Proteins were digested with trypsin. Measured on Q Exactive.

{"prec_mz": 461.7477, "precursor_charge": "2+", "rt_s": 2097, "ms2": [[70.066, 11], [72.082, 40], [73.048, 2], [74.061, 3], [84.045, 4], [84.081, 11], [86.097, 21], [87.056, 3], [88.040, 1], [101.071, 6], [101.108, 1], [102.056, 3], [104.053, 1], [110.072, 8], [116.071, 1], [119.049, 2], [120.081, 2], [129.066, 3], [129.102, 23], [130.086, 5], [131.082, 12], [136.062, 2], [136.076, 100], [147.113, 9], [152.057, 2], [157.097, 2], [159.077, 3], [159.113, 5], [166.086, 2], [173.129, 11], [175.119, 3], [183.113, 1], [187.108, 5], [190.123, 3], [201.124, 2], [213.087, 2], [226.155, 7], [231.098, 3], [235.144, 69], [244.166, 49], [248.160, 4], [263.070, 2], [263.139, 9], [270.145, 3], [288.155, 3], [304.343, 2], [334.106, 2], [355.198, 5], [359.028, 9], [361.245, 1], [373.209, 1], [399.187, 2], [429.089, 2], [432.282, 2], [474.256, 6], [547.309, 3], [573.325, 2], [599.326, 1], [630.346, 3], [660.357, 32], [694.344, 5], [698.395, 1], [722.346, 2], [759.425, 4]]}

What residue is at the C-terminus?
K = lysine.

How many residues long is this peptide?
8 residues in total.

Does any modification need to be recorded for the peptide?
No reportable modification.

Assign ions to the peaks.
136.076 imm(Y), 235.144 a2, 244.166 y2, 72.082 imm(V), 660.357 y6, 129.102 y1-H2O, 70.066 imm(P), 84.081 imm(K-NH3), 173.129 int VT-CO, 263.139 b2, 147.113 y1, 226.155 y2-H2O, 474.256 y4, 187.108 int VS, 130.086 y1-NH3, 355.198 y3-H2O, 159.113 int VS-CO, 84.045 imm(E-H2O), 759.425 y7, 102.056 imm(E), 270.145 int SVT-H2O, 74.061 imm(T), 231.098 int TE, 288.155 int SVT, 573.325 y5, 201.124 int VT, 213.087 int TE-H2O, 101.108 imm(K), 183.113 int VT-H2O, 373.209 y3

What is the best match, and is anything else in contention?
* YVSVTEPK (confidence 99%)

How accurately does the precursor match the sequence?
The error is +0.1 ppm relative to the theoretical m/z of 461.7477.

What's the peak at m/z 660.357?
That's y6 at m/z 660.357, in other words the last 6 residues (SVTEPK), charge 1+.

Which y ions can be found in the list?
y1, y2, y3, y4, y5, y6 and y7.